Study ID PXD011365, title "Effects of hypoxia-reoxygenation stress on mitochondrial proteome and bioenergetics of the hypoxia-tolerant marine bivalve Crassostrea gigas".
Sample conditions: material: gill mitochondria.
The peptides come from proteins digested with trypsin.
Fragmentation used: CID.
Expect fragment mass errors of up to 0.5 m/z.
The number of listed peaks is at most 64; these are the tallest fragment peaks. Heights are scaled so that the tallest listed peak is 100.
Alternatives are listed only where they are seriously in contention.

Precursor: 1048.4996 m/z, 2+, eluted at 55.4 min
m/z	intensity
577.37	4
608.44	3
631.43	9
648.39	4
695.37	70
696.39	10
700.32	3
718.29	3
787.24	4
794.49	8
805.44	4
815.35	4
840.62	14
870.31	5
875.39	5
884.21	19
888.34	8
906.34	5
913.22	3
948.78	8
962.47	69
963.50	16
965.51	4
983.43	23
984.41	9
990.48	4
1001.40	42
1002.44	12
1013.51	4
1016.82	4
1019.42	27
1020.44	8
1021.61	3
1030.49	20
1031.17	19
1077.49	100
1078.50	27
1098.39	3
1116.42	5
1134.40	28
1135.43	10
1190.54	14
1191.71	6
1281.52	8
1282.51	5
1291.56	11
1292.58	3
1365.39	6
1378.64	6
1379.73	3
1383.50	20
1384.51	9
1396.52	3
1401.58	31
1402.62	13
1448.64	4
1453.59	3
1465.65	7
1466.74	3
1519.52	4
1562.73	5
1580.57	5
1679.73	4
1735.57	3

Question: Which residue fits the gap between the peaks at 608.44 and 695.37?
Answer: A gap of 86.93 fits serine (S), residue mass 87.03.

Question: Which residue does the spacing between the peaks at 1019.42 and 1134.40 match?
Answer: Difference 114.98, in line with aspartate (D) (residue mass 115.03).

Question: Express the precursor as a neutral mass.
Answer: Subtract 1.00728 from the m/z and multiply the result by 2: 2094.985 Da.

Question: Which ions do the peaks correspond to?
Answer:
- 608.44: y5
- 695.37: y6 +S
- 794.49: y7 +V
- 962.47: y9 +PA
- 1077.49: y10 +D
- 1190.54: y11 +I
- 1291.56: y12 +T
- 1378.64: y13 +S
- 1465.65: y14 +S
- 1580.57: y15 +D
- 631.43: b6
- 718.29: b7 +S
- 805.44: b8 +S
- 906.34: b9 +T
- 1019.42: b10 +I
- 1134.40: b11 +D
- 1401.58: b14 +PAV
- 1448.64: y14-NH3
- 1562.73: y15-H2O
- 700.32: b7-H2O
- 787.24: b8-H2O
- 888.34: b9-H2O
- 1001.40: b10-H2O
- 1116.42: b11-H2O
- 1383.50: b14-H2O
- 696.39: y6 isotope
- 963.50: y9 isotope
- 1002.44: b10-H2O isotope
- 1020.44: b10 isotope
- 1078.50: y10 isotope
- 1135.43: b11 isotope
- 1191.71: y11 isotope
- 1292.58: y12 isotope
- 1379.73: y13 isotope
- 1384.51: b14-H2O isotope
- 1402.62: b14 isotope
- 1466.74: y14 isotope

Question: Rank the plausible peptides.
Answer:
1) GTIMLDSSTIDPAVSQDM[+15.9949]AK (99%)